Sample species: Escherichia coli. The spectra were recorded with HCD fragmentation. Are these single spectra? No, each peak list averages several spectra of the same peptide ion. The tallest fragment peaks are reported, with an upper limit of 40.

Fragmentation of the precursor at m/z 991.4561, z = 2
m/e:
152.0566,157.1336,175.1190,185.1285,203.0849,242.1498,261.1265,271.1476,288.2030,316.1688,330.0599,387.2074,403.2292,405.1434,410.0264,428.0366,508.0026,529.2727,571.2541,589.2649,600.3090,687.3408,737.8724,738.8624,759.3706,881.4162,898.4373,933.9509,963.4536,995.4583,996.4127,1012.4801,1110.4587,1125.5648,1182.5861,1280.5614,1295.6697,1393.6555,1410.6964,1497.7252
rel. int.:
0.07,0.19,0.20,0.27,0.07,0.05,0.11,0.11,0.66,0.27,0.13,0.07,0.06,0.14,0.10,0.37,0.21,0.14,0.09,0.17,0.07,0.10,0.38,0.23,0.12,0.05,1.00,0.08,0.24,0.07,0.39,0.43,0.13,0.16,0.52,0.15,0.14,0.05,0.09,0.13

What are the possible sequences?
AIMASDLGLNPNSAGS(ph)DIR [confident]

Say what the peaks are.
157.1336 a2, 175.1190 y1, 185.1285 b2, 203.0849 int MA, 288.2030 y2, 316.1688 b3, 387.2074 b4, 403.2292 y3, 405.1434 int MASD, 529.2727 y5-H3PO4, 571.2541 b6-H2O, 589.2649 b6, 600.3090 y6-H3PO4, 687.3408 y7-H3PO4, 759.3706 b8, 898.4373 y9-H3PO4, 996.4127 y9, 1012.4801 y10-H3PO4, 1110.4587 y10, 1125.5648 y11-H3PO4, 1182.5861 y12-H3PO4, 1280.5614 y12, 1295.6697 y13-H3PO4, 1393.6555 y13, 1410.6964 y14-H3PO4, 1497.7252 y15-H3PO4

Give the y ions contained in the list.
y1, y2, y3, y9, y10, y12 and y13.

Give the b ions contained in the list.
b2, b3, b4, b6 and b8.

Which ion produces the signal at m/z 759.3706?
For m/z 759.3706, the assignment is b8: the first 8 residues (AIMASDLG), charge 1+.

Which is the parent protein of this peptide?
Ribosome-recycling factor (frr, P0A805), residues 81 to 99.